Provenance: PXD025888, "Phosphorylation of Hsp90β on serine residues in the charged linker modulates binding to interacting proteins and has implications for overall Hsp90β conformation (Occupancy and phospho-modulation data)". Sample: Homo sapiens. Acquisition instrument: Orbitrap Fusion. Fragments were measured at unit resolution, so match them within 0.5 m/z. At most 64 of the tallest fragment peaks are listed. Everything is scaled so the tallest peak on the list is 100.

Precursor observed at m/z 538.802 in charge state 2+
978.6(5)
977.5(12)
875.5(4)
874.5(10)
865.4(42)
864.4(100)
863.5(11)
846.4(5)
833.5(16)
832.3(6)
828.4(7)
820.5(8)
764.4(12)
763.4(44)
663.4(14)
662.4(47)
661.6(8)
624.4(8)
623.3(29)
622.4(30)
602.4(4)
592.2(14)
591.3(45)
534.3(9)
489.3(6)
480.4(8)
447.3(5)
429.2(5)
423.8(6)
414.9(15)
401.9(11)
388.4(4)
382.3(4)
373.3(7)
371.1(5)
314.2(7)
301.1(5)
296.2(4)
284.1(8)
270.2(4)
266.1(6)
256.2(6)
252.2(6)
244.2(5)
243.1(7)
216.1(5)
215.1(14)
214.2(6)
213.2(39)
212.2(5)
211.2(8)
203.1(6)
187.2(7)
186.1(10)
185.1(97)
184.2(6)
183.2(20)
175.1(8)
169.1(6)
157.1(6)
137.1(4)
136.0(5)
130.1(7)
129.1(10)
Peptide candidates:
- VLTTAGSYVR(+10) | confident
Formula: C41[13C]6H79N9[15N]4O15; Bond coverage: 8 of 9; Source protein: AP-1 complex subunit gamma-1 (AP1G1, O43747); Residues: 425-434; Organism: Homo sapiens; Measured neutral mass: 1075.589 Da
Labelled peaks: 864.4 is y(8), 185.1 is y(1) or a(2), 662.4 is y(6), 591.3 is y(5), 763.4 is y(7), 865.4 is y(8) iso1, 213.2 is b(2), 592.2 is y(5) iso1, 663.4 is y(6) iso1, 977.5 is y(9), 764.4 is y(7) iso1, 874.5 is b(9)-H2O, 534.3 is y(4), 284.1 is y(2), 480.4 is y(9)-H2O++, 314.2 is b(3), 266.1 is y(2)-H2O, 489.3 is y(9)++, 429.2 is y(3)-H2O, 136.0 is imm(Y), 846.4 is y(8)-H2O, 978.6 is y(9) iso1, 447.3 is y(3), 602.4 is a(7), 382.3 is y(7)++, 875.5 is b(9)-H2O iso1